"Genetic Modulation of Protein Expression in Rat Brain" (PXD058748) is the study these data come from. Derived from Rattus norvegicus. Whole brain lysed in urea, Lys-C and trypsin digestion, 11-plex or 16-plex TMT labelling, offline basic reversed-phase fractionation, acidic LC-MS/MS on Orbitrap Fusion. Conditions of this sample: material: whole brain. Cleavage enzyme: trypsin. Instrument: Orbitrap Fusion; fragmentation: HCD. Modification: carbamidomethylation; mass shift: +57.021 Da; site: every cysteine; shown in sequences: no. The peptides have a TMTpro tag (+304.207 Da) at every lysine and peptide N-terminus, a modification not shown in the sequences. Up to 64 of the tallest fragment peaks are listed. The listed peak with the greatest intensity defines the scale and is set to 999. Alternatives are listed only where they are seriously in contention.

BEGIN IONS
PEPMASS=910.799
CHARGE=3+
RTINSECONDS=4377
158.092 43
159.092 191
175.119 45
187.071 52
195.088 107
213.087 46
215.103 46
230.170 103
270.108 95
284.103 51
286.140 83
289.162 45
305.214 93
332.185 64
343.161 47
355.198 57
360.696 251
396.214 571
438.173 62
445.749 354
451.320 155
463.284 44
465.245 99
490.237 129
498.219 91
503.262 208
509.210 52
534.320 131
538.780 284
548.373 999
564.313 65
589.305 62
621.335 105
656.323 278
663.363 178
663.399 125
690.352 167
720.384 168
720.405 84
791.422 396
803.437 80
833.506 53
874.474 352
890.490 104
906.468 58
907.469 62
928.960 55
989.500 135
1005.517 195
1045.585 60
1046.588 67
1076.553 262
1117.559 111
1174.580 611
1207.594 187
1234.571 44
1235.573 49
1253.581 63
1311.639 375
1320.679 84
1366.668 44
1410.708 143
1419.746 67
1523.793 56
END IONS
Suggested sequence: GTAEGAVDAMLVHGQDAITVSNGGR
Est. probability: 0.99
Modified residues: only the fixed ones
Molecular formula: C107[13C]7H189N33[15N]2O40S
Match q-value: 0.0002
Protein match: ER membrane protein complex subunit 1 (Emc1, A0A8I5ZYA8)
Taxon: Rattus norvegicus
Measured neutral mass: 2729.375 Da
What each peak is: 1174.580 = y_12, 791.422 = b_6, 1311.639 = y_13, 874.474 = y_9, 656.323 = y_13(2+), 1076.553 = b_9, 1005.517 = b_8, 1207.594 = b_10, 663.363 = b_4, 720.384 = b_5, 690.352 = y_7, 1410.708 = y_14, 989.500 = y_10, 534.320 = b_3, 490.237 = y_5, 1117.559 = y_11, 195.088 = int HG, 890.490 = b_7, 305.214 = whole tag, 1320.679 = b_11, 286.140 = int AVD, 803.437 = y_8, 1419.746 = b_12, 589.305 = y_6, 438.173 = int HGQD, 1523.793 = y_15, 928.960 = b_16(2+), 187.071 = int EG, 343.161 = int GAVD, 215.103 = int VD, 175.119 = y_1, 289.162 = y_3, 463.284 = b_2, 158.092 = y_1-NH3